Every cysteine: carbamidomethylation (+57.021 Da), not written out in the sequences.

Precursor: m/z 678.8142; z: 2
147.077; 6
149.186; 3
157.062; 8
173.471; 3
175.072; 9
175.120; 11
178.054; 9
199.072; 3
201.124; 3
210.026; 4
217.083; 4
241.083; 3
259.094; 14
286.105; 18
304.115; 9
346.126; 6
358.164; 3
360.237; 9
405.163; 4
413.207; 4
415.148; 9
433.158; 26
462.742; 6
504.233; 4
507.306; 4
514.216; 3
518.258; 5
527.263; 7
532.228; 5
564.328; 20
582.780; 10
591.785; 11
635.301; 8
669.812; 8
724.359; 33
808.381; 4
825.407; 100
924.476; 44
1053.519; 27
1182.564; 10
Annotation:
| m/z | ion |
|---|---|
| 175.120 | y1 |
| 360.237 | y3 |
| 507.306 | y4 |
| 564.328 | y5 |
| 724.359 | y6 |
| 825.407 | y7 |
| 413.207 | y7²⁺ |
| 924.476 | y8 |
| 462.742 | y8²⁺ |
| 1053.519 | y9 |
| 527.263 | y9²⁺ |
| 1182.564 | y10 |
| 591.785 | y10²⁺ |
| 635.301 | y11²⁺ |
| 175.072 | b2 |
| 304.115 | b3 |
| 433.158 | b4 |
| 532.228 | b5 |
| 808.381 | y7-NH3 |
| 518.258 | y9-H2O²⁺ |
| 582.780 | y10-H2O²⁺ |
| 157.062 | b2-H2O |
| 286.105 | b3-H2O |
| 415.148 | b4-H2O |
| 514.216 | b5-H2O |
| 147.077 | a2 |
| 405.163 | a4 |
| 504.233 | a5 |
| 669.812 | prec-H2O²⁺ |
| 199.072 | int SE-H2O |
| 201.124 | int VT |
| 217.083 | int SE |
| 241.083 | int EE-H2O |
| 259.094 | int EE |
| 346.126 | int SEE |
| 358.164 | int EEV |
Proposed sequence: SSEEVTCGFGKR
Certainty: 99%
Next best: none in contention
Molecular formula: C55H89N17O21S | Calculated mass: 1355.6140 Da | Precursor mass error: -0.1 ppm | Cleavages seen: 10 of 11 | Species: Kuenenia stuttgartiensis

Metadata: This one is from Candidatus Kuenenia stuttgartensis. Recorded for this sample: run type: fraction series; strain: CSTR1; material: cell extract; extract: size exclusion fraction F17 (0.5 mL); fraction: F17. The digestion used trypsin. How were the spectra acquired? On Orbitrap Fusion, using HCD.